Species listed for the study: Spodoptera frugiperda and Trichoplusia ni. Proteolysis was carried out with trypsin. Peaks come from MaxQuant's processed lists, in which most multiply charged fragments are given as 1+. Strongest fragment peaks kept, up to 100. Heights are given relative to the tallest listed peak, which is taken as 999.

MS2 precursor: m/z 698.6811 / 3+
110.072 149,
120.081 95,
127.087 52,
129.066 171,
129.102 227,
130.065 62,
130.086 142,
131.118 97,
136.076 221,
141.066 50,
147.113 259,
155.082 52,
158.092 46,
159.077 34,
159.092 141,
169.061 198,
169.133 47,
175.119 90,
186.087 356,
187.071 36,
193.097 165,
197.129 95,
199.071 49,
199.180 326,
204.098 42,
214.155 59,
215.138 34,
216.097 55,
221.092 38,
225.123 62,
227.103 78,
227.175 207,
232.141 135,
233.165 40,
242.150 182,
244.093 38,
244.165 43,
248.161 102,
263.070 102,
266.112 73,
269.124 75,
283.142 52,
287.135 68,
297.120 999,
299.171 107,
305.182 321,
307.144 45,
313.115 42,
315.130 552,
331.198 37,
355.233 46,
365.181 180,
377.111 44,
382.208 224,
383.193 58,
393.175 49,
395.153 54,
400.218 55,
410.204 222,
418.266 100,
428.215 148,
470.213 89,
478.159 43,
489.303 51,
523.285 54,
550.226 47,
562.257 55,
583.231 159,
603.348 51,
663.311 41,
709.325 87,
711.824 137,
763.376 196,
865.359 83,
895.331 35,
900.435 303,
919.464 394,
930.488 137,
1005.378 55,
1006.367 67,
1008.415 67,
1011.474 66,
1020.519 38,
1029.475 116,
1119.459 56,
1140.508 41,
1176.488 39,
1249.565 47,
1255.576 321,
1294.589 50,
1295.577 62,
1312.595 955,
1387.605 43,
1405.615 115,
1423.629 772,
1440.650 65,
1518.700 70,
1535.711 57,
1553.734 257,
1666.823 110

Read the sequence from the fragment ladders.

Taking the precursor at m/z 698.6811 with its charge of 3+, we get a neutral mass of 2093.021 Da.

Beginning at water plus a proton (19.018), read the y ions from the C-terminus:
y1 147.113: +128.095 = K
y2 248.161: +101.048 = T
y3 305.182: +57.021 = G
y4 418.266: +113.084 = L/I
y5 489.303: +71.037 = A
y6 603.348: +114.045 = N
y7 763.376: +160.028 = C(+57.02)
y8 900.435: +137.059 = H
y9 1029.475: +129.040 = E
y11 1255.576: +226.101 = tentatively E + P, order unknown
y12 1312.595: +57.019 = G
y13 1440.650: +128.055 = Q
y14 1553.734: +113.084 = L/I
y15 1666.823: +113.089 = L/I
From the final y ion to the full peptide (MH+): 427.21 = a gap that this step does not resolve

Beginning at a proton (1.007), read the b ions from the N-terminus:
b? 187.071: +186.064 = tentatively W, or A + D, or E + G, order unknown
b? 315.130: +128.059 = Q
b? 428.215: +113.085 = L/I

Together the steps give [186.064 Da]QLLLQG[226.101 Da]EHC(+57.02)NALGTK, with each open stretch written as its mass. Each L may be isoleucine.

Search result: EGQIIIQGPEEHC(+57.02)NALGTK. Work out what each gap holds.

- EG: calculated 186.064, observed 186.064
- PE: calculated 226.095, observed 226.101
The peptide's calculated mass is 2093.021 Da.

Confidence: 0.99
Ions assigned: 147.113 -> y(1) | 248.161 -> y(2) | 305.182 -> y(3) | 418.266 -> y(4) | 489.303 -> y(5) | 603.348 -> y(6) | 763.376 -> y(7) | 900.435 -> y(8) | 1029.475 -> y(9) | 1255.576 -> y(11) | 1312.595 -> y(12) | 1440.650 -> y(13) | 1553.734 -> y(14) | 1666.823 -> y(15) | 187.071 -> b(2) | 315.130 -> b(3) | 428.215 -> b(4) | 129.102 -> y(1)-H2O | 130.086 -> y(1)-NH3 | 1011.474 -> y(9)-H2O | 1140.508 -> y(10)-H2O | 1294.589 -> y(12)-H2O | 1295.577 -> y(12)-NH3 | 1423.629 -> y(13)-NH3 | 711.824 -> y(13)-H2O^2 | 169.061 -> b(2)-H2O | 297.120 -> b(3)-H2O | 410.204 -> b(4)-H2O | 523.285 -> b(5)-H2O | 159.077 -> a(2) | 287.135 -> a(3) | 400.218 -> a(4) | 127.087 -> int. GP-CO | 155.082 -> int. GP | 158.092 -> int. GQ-CO | 186.087 -> int. GQ | 199.180 -> int. II-CO | 214.155 -> int. QI-CO | 227.103 -> int. PE | 227.175 -> int. II | 242.150 -> int. QI | 283.142 -> int. QGP | 299.171 -> int. GQI | 355.233 -> int. QII | 110.072 -> imm H